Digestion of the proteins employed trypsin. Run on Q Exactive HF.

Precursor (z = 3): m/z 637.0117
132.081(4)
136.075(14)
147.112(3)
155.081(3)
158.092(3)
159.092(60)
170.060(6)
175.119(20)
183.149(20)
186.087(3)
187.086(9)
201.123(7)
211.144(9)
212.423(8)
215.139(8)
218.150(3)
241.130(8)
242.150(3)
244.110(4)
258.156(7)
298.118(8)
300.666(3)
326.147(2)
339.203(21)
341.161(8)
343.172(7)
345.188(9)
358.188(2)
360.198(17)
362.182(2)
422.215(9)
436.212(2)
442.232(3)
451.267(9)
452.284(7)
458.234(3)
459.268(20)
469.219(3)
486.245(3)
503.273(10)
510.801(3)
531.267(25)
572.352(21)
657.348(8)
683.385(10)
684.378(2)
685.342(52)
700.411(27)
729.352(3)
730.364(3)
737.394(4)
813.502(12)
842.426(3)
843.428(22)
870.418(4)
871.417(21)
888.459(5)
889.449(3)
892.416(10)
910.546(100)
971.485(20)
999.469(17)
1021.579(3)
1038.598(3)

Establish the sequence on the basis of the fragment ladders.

Given a precursor m/z of 637.0117 and a charge of 3+, the neutral mass equals 1908.013 Da.

Series: y; read from: C-terminus; start: water plus a proton (19.018):
y1 175.119: +156.101 = R
y3 360.198: +185.079 = a mass that would fit A + N, or G + Q
y4 459.268: +99.070 = V
y5 572.352: +113.084 = L/I
y6 700.411: +128.059 = Q
y7 813.502: +113.091 = L/I
y8 910.546: +97.044 = P
y9 1038.598: +128.052 = Q
Gap from the last y ion to MH+: 870.42 = a gap that this step does not resolve

The b series goes from the N-terminus, and its starting value is a proton (1.007):
b2 258.156: +257.149 = a mass that would fit E + K, or R + T
b3 345.188: +87.032 = S
b4 531.267: +186.079 = W
b6 685.342: +154.075 = a mass that would fit G + P
b7 871.417: +186.075 = W
b8 999.469: +128.052 = Q

Result: <257.149>SW<154.075>WQPLQLV<185.079>R, incomplete where a mass is shown. L = Leu or Ile.

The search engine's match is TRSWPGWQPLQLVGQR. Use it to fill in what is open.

TR weighs 257.149, for the gap of 257.149.
PG weighs 154.074, for the gap of 154.075.
GQ weighs 185.080, for the gap of 185.079.
Peptide mass: 1908.012 Da (calculated).

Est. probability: 99%
Fragment ions:
155.081: int PG
158.092: y1-NH3
159.092: immonium W
175.119: y1
183.149: int PL-CO
186.087: int GQ
211.144: int PL
241.130: b2-NH3
242.150: int LQ
244.110: int GW
258.156: b2
339.203: int QPL
341.161: int WPG
343.172: b6^2
345.188: b3
360.198: y3
436.212: b7^2
452.284: int PLQL
459.268: y4
469.219: int PGWQ
503.273: a4
531.267: b4
572.352: y5
657.348: a6
683.385: y6-NH3
685.342: b6
700.411: y6
813.502: y7
843.428: a7
871.417: b7
910.546: y8
971.485: a8
999.469: b8
1021.579: y9-NH3
1038.598: y9